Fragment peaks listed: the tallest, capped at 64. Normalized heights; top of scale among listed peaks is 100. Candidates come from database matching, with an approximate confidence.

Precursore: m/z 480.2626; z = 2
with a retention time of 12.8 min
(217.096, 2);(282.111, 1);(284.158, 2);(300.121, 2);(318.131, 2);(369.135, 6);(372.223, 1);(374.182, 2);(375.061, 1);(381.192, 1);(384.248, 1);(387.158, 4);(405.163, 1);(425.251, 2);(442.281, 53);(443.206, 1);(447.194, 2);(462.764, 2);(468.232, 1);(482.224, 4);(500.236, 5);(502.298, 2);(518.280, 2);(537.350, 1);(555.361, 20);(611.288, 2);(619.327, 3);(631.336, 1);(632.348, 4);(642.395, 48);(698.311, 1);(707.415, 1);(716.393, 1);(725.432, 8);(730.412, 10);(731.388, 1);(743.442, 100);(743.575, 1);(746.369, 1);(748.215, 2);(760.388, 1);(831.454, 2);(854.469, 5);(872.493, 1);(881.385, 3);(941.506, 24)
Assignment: SETSLPVAR [very strong]
Elemental formula: C40H70N12O15
Intensity explained: 74%
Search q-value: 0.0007
Precursor neutral mass: 958.511 Da
Order not fixed by the main ion series: P6-R9
Ions assigned: 743.442 -> y7, 442.281 -> y4, 642.395 -> y6, 555.361 -> y5, 725.432 -> y7-18, 500.236 -> b5-18, 854.469 -> y8-18, 387.158 -> b4-18, 318.131 -> b3, 425.251 -> y4-17, 300.121 -> b3-18, 405.163 -> b4, 372.223 -> y7^2, 872.493 -> y8

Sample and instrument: Sample from Phytophthora nicotianae. Flagella and cell bodies separated, membrane proteins enriched (Mem-PER kit), SDS-PAGE gel bands trypsin-digested, C18 desalted; nanoElute C18 Aurora column, timsTOF Pro, positive DDA-PASEF, PEAKS label-free quantification. Recorded for this sample: material: zoospore cell body membrane fraction; time: zoospore stage; medium: V8 liquid medium, then 2% water agar for 7 days, zoospores released in water; extract: membrane-enriched (Mem-PER), SDS-PAGE gel band in-gel tryptic digest. Digestion: trypsin. The peptides were measured on timsTOF Pro.